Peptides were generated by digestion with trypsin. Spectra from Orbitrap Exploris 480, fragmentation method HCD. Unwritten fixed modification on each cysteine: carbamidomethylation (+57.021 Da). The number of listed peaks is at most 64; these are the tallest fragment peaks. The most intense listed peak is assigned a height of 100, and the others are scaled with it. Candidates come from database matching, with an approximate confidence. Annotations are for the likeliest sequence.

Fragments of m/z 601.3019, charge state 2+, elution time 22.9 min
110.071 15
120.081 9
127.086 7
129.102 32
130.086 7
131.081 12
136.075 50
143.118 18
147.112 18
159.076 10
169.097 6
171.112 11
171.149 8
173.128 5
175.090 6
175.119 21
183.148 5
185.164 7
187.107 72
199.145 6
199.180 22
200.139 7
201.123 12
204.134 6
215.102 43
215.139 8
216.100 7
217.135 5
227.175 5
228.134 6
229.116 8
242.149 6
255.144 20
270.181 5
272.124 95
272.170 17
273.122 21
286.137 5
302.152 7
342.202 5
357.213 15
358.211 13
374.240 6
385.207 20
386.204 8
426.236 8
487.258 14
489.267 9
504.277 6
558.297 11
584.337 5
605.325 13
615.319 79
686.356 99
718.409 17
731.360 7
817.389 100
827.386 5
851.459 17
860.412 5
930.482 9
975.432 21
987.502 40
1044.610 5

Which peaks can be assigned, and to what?
y1 175.119
y2 272.170
y4 487.258
y5 558.297
y6 615.319
y7 686.356
y8 817.389
y9 930.482
y10 987.502
b2 215.102
b3 272.124
b4 385.207
y2-NH3 255.144
a2 187.107
a4 357.213
internal GL-CO 143.118
internal GL 171.112
internal VGL 270.181
internal GLM 302.152

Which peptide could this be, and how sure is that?
DVGLMAGASQPR
How sure: 99%
Probably mixed in: SAGGIVLTGSAAAK [z=2] - y1 147.112, b2 159.076, b5 386.204, y6 504.277, y7 605.325, y8 718.409